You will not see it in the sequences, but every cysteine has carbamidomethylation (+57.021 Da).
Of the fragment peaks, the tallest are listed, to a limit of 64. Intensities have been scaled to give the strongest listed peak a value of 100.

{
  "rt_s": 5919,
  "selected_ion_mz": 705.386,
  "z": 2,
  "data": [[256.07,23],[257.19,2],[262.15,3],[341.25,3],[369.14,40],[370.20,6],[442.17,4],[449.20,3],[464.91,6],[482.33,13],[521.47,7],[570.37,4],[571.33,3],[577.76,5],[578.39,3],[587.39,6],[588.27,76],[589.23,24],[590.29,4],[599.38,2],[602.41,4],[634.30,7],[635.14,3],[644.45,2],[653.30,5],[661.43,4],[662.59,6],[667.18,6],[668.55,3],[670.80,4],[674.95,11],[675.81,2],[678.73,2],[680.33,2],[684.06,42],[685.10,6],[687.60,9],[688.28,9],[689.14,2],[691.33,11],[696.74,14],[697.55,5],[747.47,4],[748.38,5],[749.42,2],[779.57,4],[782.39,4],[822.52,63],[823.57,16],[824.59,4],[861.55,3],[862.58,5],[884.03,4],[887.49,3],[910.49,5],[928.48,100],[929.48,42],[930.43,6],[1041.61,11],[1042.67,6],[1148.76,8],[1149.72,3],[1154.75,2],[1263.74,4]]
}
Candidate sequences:
1. [Carbamyl]-VLLIPKDPNDDK (confidence 0.90)
Formula: C62H104N16O21 | Calculated monoisotopic mass: 1408.7562 Da | Cleavages seen: 6 of 11 | Precursor neutral mass: 1408.757 Da
Marked peaks:
m/z 256.07: b2
m/z 262.15: y2
m/z 341.25: a3
m/z 369.14: b3
m/z 370.20: b3+i
m/z 464.91: y8(2+)
m/z 482.33: b4
m/z 588.27: y5
m/z 589.23: y5+i
m/z 822.52: b7
m/z 823.57: b7+i
m/z 910.49: y8-H2O
m/z 928.48: y8
m/z 929.48: y8+i
m/z 1041.61: y9
m/z 1042.67: y9+i
m/z 1148.76: b10
m/z 1149.72: b10+i
m/z 1154.75: y10
m/z 1263.74: b11

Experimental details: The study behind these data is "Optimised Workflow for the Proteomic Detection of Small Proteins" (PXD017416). In terms of species, the sample is from Bacillus subtilis subsp. subtilis str. 168. The sample: strain: 168 trp+; material: cells; extract: Lys-C digest; method: LTQ Orbitrap Elite, CID. Which fragmentation method? CID. Fragments were measured at unit resolution, so match them within 0.5 m/z.